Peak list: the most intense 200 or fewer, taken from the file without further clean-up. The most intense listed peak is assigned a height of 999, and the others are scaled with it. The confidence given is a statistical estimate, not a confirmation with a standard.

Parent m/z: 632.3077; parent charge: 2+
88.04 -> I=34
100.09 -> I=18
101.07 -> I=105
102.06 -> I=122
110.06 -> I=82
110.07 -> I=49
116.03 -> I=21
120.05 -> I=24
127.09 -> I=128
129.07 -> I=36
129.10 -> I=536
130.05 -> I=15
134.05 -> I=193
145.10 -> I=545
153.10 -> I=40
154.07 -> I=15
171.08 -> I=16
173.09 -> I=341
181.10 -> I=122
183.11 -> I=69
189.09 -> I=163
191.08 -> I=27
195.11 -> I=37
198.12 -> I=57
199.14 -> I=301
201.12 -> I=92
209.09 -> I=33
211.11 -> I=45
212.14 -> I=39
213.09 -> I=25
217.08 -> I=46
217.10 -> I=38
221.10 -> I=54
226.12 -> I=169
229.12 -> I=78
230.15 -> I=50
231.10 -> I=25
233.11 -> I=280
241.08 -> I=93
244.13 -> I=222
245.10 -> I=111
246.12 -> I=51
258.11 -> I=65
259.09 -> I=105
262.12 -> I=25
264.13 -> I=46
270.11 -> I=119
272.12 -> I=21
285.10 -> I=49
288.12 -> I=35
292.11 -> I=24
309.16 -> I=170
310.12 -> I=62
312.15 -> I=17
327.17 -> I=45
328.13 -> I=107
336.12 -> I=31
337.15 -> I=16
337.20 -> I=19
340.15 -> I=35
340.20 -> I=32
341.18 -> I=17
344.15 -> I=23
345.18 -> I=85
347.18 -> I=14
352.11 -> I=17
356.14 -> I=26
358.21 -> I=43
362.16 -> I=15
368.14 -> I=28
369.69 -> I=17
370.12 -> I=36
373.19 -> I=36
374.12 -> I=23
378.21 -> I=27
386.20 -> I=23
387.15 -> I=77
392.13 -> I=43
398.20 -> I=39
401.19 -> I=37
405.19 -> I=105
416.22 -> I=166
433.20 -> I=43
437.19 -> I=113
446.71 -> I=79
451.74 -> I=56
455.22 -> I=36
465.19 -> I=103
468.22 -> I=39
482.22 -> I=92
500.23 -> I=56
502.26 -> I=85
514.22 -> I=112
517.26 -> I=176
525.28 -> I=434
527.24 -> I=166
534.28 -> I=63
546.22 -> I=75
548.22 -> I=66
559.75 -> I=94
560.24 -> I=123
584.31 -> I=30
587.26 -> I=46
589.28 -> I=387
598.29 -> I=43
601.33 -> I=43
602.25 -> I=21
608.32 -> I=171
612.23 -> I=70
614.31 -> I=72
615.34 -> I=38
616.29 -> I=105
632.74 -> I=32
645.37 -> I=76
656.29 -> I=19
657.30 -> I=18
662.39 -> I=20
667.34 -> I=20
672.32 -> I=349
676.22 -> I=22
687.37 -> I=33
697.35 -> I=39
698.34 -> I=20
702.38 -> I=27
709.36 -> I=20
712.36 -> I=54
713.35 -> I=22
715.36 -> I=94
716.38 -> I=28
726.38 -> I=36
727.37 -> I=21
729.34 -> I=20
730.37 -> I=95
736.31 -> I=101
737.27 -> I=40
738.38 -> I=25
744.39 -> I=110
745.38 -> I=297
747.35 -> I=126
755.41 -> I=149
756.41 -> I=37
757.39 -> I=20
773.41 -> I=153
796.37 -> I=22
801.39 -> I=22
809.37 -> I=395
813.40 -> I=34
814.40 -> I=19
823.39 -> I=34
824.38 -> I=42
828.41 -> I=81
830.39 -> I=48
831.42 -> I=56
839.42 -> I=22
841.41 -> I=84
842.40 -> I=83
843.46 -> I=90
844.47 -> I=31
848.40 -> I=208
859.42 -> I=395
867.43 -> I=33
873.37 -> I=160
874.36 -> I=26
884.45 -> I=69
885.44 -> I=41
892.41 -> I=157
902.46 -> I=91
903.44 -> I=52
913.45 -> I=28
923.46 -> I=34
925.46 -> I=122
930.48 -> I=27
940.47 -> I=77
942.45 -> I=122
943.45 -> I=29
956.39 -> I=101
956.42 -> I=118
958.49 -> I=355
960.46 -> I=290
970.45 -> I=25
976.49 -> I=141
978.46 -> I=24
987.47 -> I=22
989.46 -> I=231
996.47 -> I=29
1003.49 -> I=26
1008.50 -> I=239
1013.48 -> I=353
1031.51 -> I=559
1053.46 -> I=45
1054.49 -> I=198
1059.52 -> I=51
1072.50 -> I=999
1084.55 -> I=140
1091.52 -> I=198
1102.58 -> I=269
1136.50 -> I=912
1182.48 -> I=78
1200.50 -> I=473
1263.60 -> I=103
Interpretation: ATDKTKQEEVD [firm]
Modified residues: none; Chemical formula: C51H86N14O23; Calculated mass: 1262.5990 Da; Precursor error: +1.4 ppm; Share of listed intensity explained: 26%; From protein: Amelogenin, Y isoform (AMELY, Q99218); Residues: 196-206; Observed mass: 1262.601 Da; Stretches of unproven order: A1-T2
Annotation: 134.05 = y1 +D | 233.11 = y2 +V | 362.16 = y3 +E | 747.35 = y6 +KQE | 848.40 = y7 +T | 976.49 = y8 +K | 1091.52 = y9 +D | 173.09 = b2 +AT | 288.12 = b3 +D | 416.22 = b4 +K | 517.26 = b5 +T | 645.37 = b6 +K | 773.41 = b7 +Q | 902.46 = b8 +E | 451.74 = b8++ | 1031.51 = b9 +E | 116.03 = y1-H2O | 344.15 = y3-H2O | 729.34 = y6-H2O | 830.39 = y7-H2O | 958.49 = y8-H2O | 270.11 = b3-H2O | 398.20 = b4-H2O | 755.41 = b7-H2O | 378.21 = b7-H2O++ | 884.45 = b8-H2O | 885.44 = b8-NH3 | 1013.48 = b9-H2O | 145.10 = a2 | 1263.60 = precursor | 327.17 = int TDK-H2O | 340.20 = int TKQ-H2O | 345.18 = int TDK | 358.21 = int TKQ | 386.20 = int KQE | 387.15 = int QEE | 88.04 = immonium D | 101.07 = immonium Q | 102.06 = immonium E | 756.41 = b7-H2O isotope

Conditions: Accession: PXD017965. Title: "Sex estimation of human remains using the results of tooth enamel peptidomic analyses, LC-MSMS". The sample is from Homo sapiens. No protease digestion was performed before the peptides were measured. Instrument = Q Exactive.